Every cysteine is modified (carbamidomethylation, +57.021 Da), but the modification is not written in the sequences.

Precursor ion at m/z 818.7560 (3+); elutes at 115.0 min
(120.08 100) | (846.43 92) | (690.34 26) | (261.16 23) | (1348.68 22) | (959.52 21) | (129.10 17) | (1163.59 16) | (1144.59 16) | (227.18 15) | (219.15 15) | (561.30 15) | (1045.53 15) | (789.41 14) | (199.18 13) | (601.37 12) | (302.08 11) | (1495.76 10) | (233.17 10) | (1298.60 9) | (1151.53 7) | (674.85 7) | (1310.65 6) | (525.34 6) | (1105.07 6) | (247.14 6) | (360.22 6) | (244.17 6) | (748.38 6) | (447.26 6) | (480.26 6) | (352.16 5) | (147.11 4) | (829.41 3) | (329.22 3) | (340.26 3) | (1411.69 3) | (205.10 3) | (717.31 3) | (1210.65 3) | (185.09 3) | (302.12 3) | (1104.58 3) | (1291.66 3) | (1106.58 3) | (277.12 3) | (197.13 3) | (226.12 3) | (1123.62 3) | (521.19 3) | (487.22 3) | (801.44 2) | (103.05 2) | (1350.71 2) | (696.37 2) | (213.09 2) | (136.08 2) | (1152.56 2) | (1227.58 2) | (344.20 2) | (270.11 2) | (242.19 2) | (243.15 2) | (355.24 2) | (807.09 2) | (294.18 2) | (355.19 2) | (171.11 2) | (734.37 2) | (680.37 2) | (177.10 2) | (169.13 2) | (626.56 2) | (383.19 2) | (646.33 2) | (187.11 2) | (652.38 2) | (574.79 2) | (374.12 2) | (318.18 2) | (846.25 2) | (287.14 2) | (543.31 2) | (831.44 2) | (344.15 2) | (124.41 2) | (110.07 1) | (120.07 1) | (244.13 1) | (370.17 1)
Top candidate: KLSPVFEEDVFGFLGVENSVNK
P(correct): 99%
Alternatives: none
Modified residues: none
Monoisotopic mass: 2453.2478 Da
Mass error: -0.7 ppm
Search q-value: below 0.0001
Measured neutral mass: 2453.246 Da
Peak identities:
120.08  Imm-F
129.10  y1-H2O
147.11  y1
169.13  int PV-CO
171.11  int LG
177.10  int FG-CO
185.09  int SP
187.11  int SV
197.13  int PV
205.10  int FG
219.15  int VF-CO
242.19  b2
243.15  y2-H2O
244.13  y2-NH3
247.14  int VF
261.16  y2
277.12  int FE
318.18  int GFL
329.22  b3
344.15  int EDV
344.20  int PVF
360.22  y3
374.12  int EED
447.26  y4
480.26  y9++
521.19  int FEED
525.34  b5
561.30  y5
646.33  b11++
674.85  b12++
690.34  y6
696.37  y13-H2O++
717.31  int PVFEED
748.38  b13++
789.41  y7
829.41  y8-NH3
846.43  y8
959.52  y9
1045.53  b9
1106.58  y10
1144.59  b10
1291.66  b11
1348.68  b12
1495.76  b13

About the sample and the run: The sample was sourced from Arabidopsis thaliana. Peptides were produced with trypsin as the protease. Fragment spectra were generated by HCD and measured on Q Exactive HF.